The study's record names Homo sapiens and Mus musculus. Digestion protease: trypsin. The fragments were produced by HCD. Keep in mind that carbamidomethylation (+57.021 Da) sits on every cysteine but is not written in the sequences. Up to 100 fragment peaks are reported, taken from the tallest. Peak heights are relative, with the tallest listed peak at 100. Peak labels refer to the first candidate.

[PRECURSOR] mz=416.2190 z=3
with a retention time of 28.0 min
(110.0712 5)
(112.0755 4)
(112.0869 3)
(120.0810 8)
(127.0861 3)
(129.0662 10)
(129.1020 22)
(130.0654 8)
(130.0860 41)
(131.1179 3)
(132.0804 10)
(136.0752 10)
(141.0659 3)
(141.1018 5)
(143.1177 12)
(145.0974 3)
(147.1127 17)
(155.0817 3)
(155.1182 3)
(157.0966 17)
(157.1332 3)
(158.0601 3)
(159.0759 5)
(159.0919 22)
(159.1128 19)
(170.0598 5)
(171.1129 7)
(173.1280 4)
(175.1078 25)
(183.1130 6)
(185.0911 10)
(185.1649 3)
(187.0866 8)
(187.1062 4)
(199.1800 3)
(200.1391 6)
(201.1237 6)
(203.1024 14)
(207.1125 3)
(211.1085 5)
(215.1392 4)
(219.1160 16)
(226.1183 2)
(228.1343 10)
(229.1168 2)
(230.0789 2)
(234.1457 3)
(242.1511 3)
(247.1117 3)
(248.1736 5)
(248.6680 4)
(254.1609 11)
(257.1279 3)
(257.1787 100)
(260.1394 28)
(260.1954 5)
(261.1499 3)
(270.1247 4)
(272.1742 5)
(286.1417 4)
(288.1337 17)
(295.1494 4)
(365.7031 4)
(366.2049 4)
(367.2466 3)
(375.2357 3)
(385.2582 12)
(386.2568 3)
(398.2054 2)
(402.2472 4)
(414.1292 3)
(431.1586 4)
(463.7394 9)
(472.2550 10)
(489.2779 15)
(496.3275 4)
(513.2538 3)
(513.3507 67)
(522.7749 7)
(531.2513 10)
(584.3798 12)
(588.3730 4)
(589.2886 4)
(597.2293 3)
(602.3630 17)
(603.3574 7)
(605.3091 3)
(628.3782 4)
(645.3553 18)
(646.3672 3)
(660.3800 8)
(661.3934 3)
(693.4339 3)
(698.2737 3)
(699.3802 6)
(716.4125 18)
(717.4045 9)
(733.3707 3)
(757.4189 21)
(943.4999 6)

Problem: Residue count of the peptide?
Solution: It has 10 residues.

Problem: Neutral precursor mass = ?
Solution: (m/z − 1.00728) × 3 = 1245.635 Da.

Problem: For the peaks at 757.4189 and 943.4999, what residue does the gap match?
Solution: That is a gap of 186.0810, so it matches tryptophan (W) (residue mass 186.0793).

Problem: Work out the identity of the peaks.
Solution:
- y4^2, 257.1787
- y4, 513.3507
- y1-17, 130.0860
- internal-TW-28, 260.1394
- a2, 175.1078
- Imm-W, 159.0919
- y1-18, 129.1020
- y6, 757.4189
- internal-TW, 288.1337
- y1, 147.1127
- b2, 203.1024
- internal-PR, 254.1609
- y7^2, 472.2550
- b2-18, 185.0911
- y7-17^2, 463.7394
- y8^2, 522.7749
- y3-17^2, 200.1391
- y7, 943.4999
- y2, 260.1954
- b3-18, 286.1417
- y5, 628.3782
- internal-WED, 431.1586
- y4-17^2, 248.6680
- internal-TW-18, 270.1247
- y4-17, 496.3275
- internal-PRL, 367.2466
- Imm-R-17, 112.0869

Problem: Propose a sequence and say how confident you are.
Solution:
* TTTWEDPRLK - confident